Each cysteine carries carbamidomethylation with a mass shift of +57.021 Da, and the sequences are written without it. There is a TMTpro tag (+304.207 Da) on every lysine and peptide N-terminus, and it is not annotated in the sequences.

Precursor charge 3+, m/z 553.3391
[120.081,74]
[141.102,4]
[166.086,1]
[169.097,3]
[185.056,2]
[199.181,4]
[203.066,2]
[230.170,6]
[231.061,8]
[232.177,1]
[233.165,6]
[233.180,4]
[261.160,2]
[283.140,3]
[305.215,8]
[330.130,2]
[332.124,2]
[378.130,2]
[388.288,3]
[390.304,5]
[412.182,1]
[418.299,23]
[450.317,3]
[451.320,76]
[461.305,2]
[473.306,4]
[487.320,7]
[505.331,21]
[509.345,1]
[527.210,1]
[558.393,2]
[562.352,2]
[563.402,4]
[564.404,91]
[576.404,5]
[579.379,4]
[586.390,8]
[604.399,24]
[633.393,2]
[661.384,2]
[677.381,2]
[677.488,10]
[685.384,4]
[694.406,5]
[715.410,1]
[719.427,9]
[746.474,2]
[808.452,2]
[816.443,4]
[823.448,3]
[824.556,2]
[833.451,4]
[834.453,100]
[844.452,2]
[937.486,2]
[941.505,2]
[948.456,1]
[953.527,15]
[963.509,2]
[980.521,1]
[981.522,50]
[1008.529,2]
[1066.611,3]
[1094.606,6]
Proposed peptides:
1. ISVN[+0.9840]DFIIK (prob. 0.99)
Modified residues: deamidation on N4
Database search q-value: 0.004
Species: Rattus norvegicus
Order not shown by the fragments: none
Fragment assignments: 451.320 is y1 | 564.404 is y2 | 677.488 is y3 | 824.556 is y4 | 418.299 is b1 | 505.331 is b2 | 604.399 is b3 | 719.427 is b4 | 834.453 is b5 | 981.522 is b6 | 1094.606 is b7 | 487.320 is b2-H2O | 586.390 is b3-H2O | 816.443 is b5-H2O | 963.509 is b6-H2O | 390.304 is a1 | 576.404 is a3 | 953.527 is a6 | 1066.611 is a7 | 203.066 is int N[+0.9840]D-CO | 231.061 is int N[+0.9840]D | 233.165 is int FI-CO | 261.160 is int FI | 330.130 is int VN[+0.9840]D | 378.130 is int N[+0.9840]DF | 120.081 is imm F | 305.215 is whole tag

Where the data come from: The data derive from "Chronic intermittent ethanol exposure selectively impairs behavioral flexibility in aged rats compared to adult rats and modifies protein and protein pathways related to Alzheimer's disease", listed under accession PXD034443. Taxonomy: Rattus norvegicus. Experimental condition: material: hippocampus; time: aged (70 weeks old at start); tmt mix: ethanol gavage and water gavage rats; fraction: 6. The proteins were cleaved with trypsin. Instrument of acquisition: Q Exactive HF.